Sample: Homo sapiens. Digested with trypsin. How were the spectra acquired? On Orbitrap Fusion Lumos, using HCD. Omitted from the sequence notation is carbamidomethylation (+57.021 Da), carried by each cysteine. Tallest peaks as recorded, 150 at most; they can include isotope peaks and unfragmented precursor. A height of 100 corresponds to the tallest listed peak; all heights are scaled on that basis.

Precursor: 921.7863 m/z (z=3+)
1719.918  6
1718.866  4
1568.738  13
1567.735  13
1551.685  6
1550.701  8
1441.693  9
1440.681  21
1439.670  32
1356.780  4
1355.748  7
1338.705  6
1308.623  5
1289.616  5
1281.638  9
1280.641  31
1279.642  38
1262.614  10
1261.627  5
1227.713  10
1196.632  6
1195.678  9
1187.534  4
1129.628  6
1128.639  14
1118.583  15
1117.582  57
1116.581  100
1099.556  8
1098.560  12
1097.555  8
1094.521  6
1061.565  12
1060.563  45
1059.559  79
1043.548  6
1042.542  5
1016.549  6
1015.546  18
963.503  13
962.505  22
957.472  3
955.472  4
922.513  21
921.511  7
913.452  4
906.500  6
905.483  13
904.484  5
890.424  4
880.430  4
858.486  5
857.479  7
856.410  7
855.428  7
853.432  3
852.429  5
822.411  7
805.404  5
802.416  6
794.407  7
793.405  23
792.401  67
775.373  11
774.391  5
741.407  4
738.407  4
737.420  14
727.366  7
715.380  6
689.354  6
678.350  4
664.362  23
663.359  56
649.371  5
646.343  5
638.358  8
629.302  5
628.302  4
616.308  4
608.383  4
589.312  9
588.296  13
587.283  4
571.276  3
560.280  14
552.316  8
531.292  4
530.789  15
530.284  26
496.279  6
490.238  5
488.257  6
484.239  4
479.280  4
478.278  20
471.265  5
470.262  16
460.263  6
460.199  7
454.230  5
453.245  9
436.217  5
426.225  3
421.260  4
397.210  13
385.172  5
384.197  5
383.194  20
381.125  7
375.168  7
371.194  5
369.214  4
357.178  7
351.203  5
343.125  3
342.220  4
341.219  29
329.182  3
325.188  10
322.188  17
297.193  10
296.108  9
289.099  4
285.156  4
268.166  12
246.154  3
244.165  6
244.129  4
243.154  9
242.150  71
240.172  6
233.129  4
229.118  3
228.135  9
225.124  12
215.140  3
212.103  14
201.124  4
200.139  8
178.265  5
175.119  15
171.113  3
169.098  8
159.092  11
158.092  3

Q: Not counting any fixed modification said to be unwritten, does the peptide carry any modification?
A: The answer is no.

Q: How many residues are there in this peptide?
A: Number of residues: 26.

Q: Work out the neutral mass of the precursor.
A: The value is 2762.337 Da, the product of (m/z − 1.00728) and 3.

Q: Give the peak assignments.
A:
1116.581 → y11
1059.559 → y10
242.150 → b2
792.401 → y7
1117.582 → y11 M+1
663.359 → y6
1060.563 → y10 M+1
1279.642 → y12
1439.670 → y13
1280.641 → y12 M+1
341.219 → b3
530.284 → y10^2
793.405 → y7 M+1
664.362 → y6 M+1
962.505 → y9
1440.681 → y13 M+1
478.278 → y4
383.194 → int(PAVD)
322.188 → y2
470.262 → b4
1118.583 → y11 M+2
175.119 → y1
530.789 → y10^2 M+1
737.420 → b7
212.103 → int(GPG)
905.483 → y8
397.210 → int(VEPA)
1567.735 → y14
963.503 → y9 M+1
1568.738 → y14 M+1
268.166 → int(PAV)
1061.565 → y10 M+2
225.124 → b2-17
775.373 → y7-17
1262.614 → y12-17
325.188 → int(GPGI)
1281.638 → y12 M+2
1441.693 → y13 M+2
228.135 → int(QV)
589.312 → y5-17
453.245 → y8^2
243.154 → b2 M+1
169.098 → int(PA)
200.139 → int(QV-28)
1097.555 → b11
1550.701 → y14-17
638.358 → b6
381.125 → int(CYG)
375.168 → int(YGPG)
794.407 → y7 M+2
357.178 → int(QVE)
1043.548 → y10-17 M+1
384.197 → int(PAVD) M+1
774.391 → y7-18
1042.542 → y10-17
471.265 → b4 M+1
454.230 → int(QVEP)
479.280 → y4 M+1
285.156 → int(GVQ)
244.129 → int(SGV)
289.099 → int(QC)
531.292 → y10^2 M+2
484.239 → int(PAVDT)
201.124 → int(VE-28)
342.220 → b3 M+1
421.260 → y3
171.113 → int(AV)
229.118 → int(VE)
571.276 → int(PAVDTS)
158.092 → y1-17

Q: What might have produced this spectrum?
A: LQVEPAVDTSGVQCYGPGIEGQGVFR
Confidence in the match: secure, 99%
Competing matches: none